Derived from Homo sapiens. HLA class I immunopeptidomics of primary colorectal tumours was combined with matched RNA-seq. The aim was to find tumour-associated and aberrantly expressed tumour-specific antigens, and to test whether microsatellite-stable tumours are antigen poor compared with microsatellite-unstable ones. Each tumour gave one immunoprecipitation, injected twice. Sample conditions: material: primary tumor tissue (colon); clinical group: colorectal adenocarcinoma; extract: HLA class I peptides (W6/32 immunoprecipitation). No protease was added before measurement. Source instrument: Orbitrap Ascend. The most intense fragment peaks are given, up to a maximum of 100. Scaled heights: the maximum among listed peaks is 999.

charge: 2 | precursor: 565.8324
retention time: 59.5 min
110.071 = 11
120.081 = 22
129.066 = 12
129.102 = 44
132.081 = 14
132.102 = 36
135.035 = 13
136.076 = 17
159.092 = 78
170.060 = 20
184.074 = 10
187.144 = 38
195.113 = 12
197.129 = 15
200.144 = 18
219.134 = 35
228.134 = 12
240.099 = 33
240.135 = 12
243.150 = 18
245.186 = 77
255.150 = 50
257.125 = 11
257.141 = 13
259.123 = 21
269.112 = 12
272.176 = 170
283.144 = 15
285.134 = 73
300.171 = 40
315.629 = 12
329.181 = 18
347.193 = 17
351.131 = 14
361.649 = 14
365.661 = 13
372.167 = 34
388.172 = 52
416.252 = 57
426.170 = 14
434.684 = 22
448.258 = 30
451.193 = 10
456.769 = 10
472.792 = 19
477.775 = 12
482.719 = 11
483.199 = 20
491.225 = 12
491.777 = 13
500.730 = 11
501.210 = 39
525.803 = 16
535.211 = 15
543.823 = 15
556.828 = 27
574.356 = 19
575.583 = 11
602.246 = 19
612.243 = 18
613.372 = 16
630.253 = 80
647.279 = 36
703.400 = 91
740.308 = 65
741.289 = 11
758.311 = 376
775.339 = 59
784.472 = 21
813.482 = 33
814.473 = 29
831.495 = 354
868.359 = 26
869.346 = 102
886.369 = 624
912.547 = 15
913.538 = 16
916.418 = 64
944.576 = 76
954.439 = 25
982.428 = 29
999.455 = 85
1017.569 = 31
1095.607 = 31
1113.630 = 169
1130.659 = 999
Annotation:
y1 132.102
y2 219.134
y3 347.193
y5 574.356
y6 703.400
y7 831.495
y7++ 416.252
y8 944.576
y8++ 472.792
b2 300.171
b6 784.472
b7++ 456.769
y3-H2O 329.181
y7-H2O 813.482
y7-NH3 814.473
b7-NH3++ 448.258
b8-NH3++ 491.777
a2 272.176
prec-H2O++ 556.828
prec 1130.659
imm W 159.092
Top candidate: WLKEKVQSL (secure, 99%)
Calculated mass: 1129.6495 Da
Error: +0.6 ppm
Intensity explained: 43%
Bonds covered: 7 of 8
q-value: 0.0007